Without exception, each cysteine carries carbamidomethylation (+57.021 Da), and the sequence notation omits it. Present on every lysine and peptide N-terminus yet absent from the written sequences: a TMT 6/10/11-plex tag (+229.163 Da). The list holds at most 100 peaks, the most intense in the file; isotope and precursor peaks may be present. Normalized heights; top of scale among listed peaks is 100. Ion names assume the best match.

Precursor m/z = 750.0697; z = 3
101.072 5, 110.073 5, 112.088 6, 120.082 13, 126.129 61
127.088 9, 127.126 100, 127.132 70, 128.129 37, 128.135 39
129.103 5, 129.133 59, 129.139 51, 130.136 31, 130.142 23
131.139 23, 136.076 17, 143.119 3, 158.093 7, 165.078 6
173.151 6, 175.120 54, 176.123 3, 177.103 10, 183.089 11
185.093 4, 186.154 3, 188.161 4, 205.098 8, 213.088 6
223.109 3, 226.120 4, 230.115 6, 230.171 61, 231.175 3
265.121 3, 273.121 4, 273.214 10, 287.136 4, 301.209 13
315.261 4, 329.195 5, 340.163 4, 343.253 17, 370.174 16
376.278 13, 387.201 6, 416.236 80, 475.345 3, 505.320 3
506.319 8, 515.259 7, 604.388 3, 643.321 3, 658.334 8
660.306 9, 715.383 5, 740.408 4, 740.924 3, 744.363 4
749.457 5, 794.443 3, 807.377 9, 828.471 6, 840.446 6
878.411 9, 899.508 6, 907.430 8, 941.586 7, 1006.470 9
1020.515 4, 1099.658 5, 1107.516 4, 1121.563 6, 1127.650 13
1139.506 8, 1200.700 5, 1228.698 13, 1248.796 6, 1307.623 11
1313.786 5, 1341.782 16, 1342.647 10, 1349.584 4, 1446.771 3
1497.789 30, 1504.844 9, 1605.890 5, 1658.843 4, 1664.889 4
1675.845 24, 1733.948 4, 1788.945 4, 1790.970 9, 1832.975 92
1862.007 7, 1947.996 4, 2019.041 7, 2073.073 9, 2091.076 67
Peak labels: tag reporter 127.126; y15 1832.975; b2 416.236; tag reporter 127.132; tag ion 230.171; tag reporter 126.129; tag reporter 129.133; y1 175.120; tag reporter 129.139; tag reporter 128.135; tag reporter 128.129; tag reporter 130.136; tag reporter 130.142; tag reporter 131.139; imm(Y) 136.076; y3-17 370.174; b9 1341.782; b7 1127.650; b1 301.209; b8 1228.698; y12 1307.623; a1 273.214; b13 1790.970; b10 1504.844; y8 907.430; b14 1862.007; b5 941.586; y1-17 158.093; y5 515.259; y3 387.201; imm(R-17) 112.088; y10 1121.563; internal TQ 230.115; internal DP 213.088; imm(Q) 101.072; a9 1313.786; b11 1605.890; a8 1200.700; a7 1099.658; y9 1020.515; y7 744.363; y16 1947.996; internal GAP 226.120; y2-17 273.121; y13 1664.889; b12 1733.948; internal DP-28 185.093; internal TQG 287.136; tag ion iso1 231.175; y6 643.321; b11-18^2 794.443; y1 iso1 176.123; internal YT 265.121
Interpretation: ADPAKGETLYTQGAPDR (secure)
Calculated mass: 2247.1901 Da
Precursor mass error: -1.3 ppm
Matched intensity: 72%
Bond coverage: 13 of 16
Source protein: C-type cytochrome (H16_A3451, Q0K652)
Taxon: Cupriavidus necator

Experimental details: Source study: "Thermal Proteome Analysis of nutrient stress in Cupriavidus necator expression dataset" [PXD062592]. The sample under study is from Cupriavidus necator H16. Recorded for this sample: strain: H16; material: cells. Digestion protease: trypsin. MS/MS acquired on Q Exactive. These are deconvoluted peaks, so an ion of higher charge, the precursor included, can appear at its 1+ m/z.